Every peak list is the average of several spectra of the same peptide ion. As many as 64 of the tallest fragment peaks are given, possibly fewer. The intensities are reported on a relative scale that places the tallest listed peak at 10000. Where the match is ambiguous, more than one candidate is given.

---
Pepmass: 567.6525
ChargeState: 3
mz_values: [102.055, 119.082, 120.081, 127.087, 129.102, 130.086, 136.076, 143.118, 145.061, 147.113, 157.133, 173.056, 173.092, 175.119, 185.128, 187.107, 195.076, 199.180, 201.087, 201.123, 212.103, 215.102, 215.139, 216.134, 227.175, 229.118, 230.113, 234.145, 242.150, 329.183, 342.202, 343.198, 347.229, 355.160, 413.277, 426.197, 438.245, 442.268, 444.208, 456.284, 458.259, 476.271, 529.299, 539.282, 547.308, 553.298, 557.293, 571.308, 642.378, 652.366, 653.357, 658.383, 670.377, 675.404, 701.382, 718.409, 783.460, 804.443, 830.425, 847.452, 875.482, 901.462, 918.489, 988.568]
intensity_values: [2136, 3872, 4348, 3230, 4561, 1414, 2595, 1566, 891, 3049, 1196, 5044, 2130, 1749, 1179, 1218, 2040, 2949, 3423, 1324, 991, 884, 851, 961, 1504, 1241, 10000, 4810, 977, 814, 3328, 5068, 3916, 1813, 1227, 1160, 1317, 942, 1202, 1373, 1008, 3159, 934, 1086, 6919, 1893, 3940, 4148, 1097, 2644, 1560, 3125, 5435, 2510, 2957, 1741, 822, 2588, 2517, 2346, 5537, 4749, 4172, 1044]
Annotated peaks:
* 102.055 = imm E
* 129.102 = y1-H2O
* 130.086 = y1-NH3
* 147.113 = y1
* 157.133 = int(IA-CO)
* 173.092 = int(AE-CO)
* 185.128 = int(IA)
* 187.107 = int(DV-CO)
* 199.180 = int(LI-CO)
* 201.087 = int(AE)
* 201.123 = int(LS)
* 212.103 = b2-H2O
* 215.102 = int(DV)
* 216.134 = y2-H2O
* 227.175 = int(LI)
* 229.118 = int(ID)
* 230.113 = b2
* 234.145 = y2
* 242.150 = int(QL)
* 342.202 = int(LID)
* 343.198 = b3
* 347.229 = y3
* 456.284 = b4
* 458.259 = y4-H2O
* 476.271 = y4
* 529.299 = y5-H2O
* 547.308 = y5
* 553.298 = b5-H2O
* 571.308 = b5
* 642.378 = a6
* 652.366 = b6-H2O
* 670.377 = b6
* 701.382 = y6-NH3
* 718.409 = y6
* 783.460 = b7
* 830.425 = y7-NH3
* 847.452 = y7
* 901.462 = y8-NH3
* 918.489 = y8
Peptide call: TQLIDVIAEK(+43.01)AELSK
Confidence in the match: very high, 99%
Chemical formula: C74H129N19O26
Species: Escherichia coli

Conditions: The origin of the sample is Escherichia coli. Fragmentation used: HCD.